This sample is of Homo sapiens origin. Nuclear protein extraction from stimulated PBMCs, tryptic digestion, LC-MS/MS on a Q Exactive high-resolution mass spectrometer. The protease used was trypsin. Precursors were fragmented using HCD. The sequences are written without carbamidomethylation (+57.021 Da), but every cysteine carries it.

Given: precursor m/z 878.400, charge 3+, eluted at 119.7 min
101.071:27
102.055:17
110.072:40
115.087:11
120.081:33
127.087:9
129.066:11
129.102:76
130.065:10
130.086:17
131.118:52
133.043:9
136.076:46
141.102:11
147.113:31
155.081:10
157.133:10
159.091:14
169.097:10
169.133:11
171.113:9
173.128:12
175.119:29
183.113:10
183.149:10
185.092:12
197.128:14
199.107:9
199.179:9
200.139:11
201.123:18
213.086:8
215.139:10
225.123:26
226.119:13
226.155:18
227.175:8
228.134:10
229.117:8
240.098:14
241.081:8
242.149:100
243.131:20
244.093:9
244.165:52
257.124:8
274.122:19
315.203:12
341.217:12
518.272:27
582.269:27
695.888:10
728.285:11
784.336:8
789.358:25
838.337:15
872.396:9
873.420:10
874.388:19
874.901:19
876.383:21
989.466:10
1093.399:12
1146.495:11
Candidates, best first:
#1 LQVWDQDSGRDDDLLGTCDQAPK at M+1 | likely
#2 LQVWDQ(deam)DSGRDDDLLGTCDQAPK | unlikely
Protein match: Perforin-1 (PRF1, P14222) | Neutral mass: 2632.178 Da (M+1 peak)
Peak identities for the first candidate:
m/z 147.113: y1
m/z 244.165: y2
m/z 315.203: y3
m/z 876.383: y8
m/z 989.466: y9
m/z 874.388: y16²⁺
m/z 1146.495: y20²⁺
m/z 242.149: b2
m/z 341.217: b3
m/z 129.102: y1-H2O
m/z 130.086: y1-NH3
m/z 226.155: y2-H2O
m/z 225.123: b2-NH3
m/z 872.396: precursor-NH3³⁺
m/z 101.071: Imm-Q
m/z 133.043: Imm-C(cam)
m/z 159.091: Imm-W